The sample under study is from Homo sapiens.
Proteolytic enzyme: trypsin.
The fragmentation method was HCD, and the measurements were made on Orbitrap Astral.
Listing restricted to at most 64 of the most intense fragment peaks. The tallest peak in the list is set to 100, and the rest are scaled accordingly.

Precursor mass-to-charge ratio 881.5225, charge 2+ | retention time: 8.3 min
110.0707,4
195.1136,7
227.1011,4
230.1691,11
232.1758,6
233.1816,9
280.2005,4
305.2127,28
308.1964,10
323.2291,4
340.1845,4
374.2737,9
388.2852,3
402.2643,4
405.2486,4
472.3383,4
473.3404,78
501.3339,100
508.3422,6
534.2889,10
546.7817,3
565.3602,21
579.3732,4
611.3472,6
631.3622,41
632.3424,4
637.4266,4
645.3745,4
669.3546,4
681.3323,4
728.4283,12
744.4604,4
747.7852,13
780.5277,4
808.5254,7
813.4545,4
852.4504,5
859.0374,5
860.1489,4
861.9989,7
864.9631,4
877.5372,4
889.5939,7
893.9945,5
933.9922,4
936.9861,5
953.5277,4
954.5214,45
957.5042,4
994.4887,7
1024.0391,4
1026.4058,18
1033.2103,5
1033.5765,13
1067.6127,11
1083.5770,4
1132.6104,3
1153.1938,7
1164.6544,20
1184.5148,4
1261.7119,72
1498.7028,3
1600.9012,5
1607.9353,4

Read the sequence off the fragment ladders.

The precursor's neutral mass is 1761.030 Da, given m/z 881.5225 and charge 2+.

y ladder as read from the C-terminus, with water plus a proton (19.018) as the base:
y2 508.3422: +489.3244 = possibly G + K(+304.21) (order not shown)
y3 565.3602: +57.0180 = G
y4 728.4283: +163.0681 = Y
y6 954.5214: +226.0931 = possibly E + P (order not shown)
y7 1067.6127: +113.0913 = L/I
y8 1164.6544: +97.0417 = P
y9 1261.7119: +97.0575 = P
Beyond the last y ion, up to the whole peptide (MH+): 500.33 = possibly P + V, after taking off the terminal +304.21 (order not shown)

With a proton (1.007) as the starting point, the b ladder from the N-terminus reads:
b1 402.2643: +401.2570 = P with the terminal +304.21
b2 501.3339: +99.0696 = V
b? 808.5254: +307.1915 = an unread stretch

These steps get as far as [TMTpro]-PVPPL(226.0931 Da)YG(489.3244 Da), leaving the gaps open. Any L could be I.

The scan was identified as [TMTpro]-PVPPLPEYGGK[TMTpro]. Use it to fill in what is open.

PE weighs 226.095, for the gap of 226.0931.
GK[TMTpro] weighs 489.324, for the gap of 489.3244.
The peptide's calculated mass is 1761.032 Da.

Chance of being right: 99%
Ion assignments: int. PP (195.11), int. PE (227.10), intact tag (305.21), int. PPL (308.20), int. LPE (340.18), a1 (374.27), b1 (402.26), int. PPLP (405.25), a2 (473.34), b2 (501.33), y2 (508.34), int. PPLPE (534.29), y3 (565.36), y9++ (631.36), y4 (728.43), a5 (780.53), b5 (808.53), y6 (954.52), y7 (1067.61), y8 (1164.65), y9 (1261.71)